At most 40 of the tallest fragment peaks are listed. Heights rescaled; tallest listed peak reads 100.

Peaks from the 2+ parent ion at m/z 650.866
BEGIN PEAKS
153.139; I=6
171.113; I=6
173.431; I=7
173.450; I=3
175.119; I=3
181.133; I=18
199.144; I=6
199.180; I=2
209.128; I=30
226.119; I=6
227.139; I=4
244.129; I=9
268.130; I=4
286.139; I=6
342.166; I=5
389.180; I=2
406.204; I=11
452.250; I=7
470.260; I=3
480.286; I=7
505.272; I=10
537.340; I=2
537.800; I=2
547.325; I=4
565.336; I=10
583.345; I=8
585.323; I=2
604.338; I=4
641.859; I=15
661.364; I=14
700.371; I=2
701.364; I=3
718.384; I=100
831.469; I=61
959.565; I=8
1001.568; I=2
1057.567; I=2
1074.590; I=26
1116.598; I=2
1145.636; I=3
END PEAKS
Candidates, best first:
* [Acetyl]-LADKLGGVVGSSR (80%)
* none of these (20%)
Observed mass: 1299.717 Da
Identified fragments:
m/z 175.119: y1
m/z 406.204: y4
m/z 505.272: y5
m/z 604.338: y6
m/z 661.364: y7
m/z 718.384: y8
m/z 831.469: y9
m/z 959.565: y10
m/z 480.286: y10^2
m/z 1074.590: y11
m/z 537.800: y11^2
m/z 1145.636: y12
m/z 227.139: b2
m/z 342.166: b3
m/z 470.260: b4
m/z 583.345: b5
m/z 389.180: y4-NH3
m/z 700.371: y8-H2O
m/z 701.364: y8-NH3
m/z 1057.567: y11-NH3
m/z 209.128: b2-H2O
m/z 452.250: b4-H2O
m/z 565.336: b5-H2O
m/z 199.144: a2
m/z 641.859: precursor-H2O^2
m/z 171.113: int LG
m/z 244.129: int DK

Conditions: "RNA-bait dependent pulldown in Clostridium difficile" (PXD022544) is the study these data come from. Sample source (organism): Clostridioides difficile 630. The enzyme used for digestion was trypsin. How were the spectra acquired? On Orbitrap Fusion, using HCD.